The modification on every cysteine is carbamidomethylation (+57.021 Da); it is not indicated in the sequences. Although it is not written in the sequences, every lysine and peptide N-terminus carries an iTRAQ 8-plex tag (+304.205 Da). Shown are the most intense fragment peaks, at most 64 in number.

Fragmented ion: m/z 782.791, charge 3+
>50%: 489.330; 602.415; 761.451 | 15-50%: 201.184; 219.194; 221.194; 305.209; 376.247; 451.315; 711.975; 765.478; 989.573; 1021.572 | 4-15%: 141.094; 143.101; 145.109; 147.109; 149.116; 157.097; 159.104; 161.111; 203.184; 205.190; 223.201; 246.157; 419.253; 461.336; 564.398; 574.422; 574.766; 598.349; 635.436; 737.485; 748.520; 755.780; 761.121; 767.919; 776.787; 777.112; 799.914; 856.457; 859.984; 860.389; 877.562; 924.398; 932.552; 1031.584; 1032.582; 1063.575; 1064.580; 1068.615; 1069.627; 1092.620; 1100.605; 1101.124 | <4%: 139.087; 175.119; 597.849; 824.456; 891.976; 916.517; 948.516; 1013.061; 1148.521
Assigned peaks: y1 +K at 451.32; y2 +L at 564.40; y3 +A at 635.44; y4 +I at 748.52; y5 +E at 877.56; y7(2+) +LK at 711.98; b1 +N at 419.25; b6 at 924.40; b9(2+) +LKE at 799.91; b10(2+) +I at 856.46; b11(2+) +A at 891.98; b12(2+) +L at 948.52; prec-CH4SO(3+) at 761.45; prec-NH3(3+) at 777.11; cleaved tag at 305.21
Proposed peptides:
- NGM(ox)GEDLKEIALK | 90%
Intensity explained: 29% | Bond coverage: 7 of 12 | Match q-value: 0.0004 | Source protein: Adenosine kinase (PHATRDRAFT_51242, B7GCE4) | Position in protein: 232-244 | Measured neutral mass: 2345.351 Da | Residues whose order the peaks leave open: G2-D6, L7-K8

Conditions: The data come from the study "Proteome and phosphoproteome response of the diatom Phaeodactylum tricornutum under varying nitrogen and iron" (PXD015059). The biological source of the sample is Phaeodactylum tricornutum. The sample: material: cells. Enzyme: trypsin. Run on LTQ Orbitrap Velos.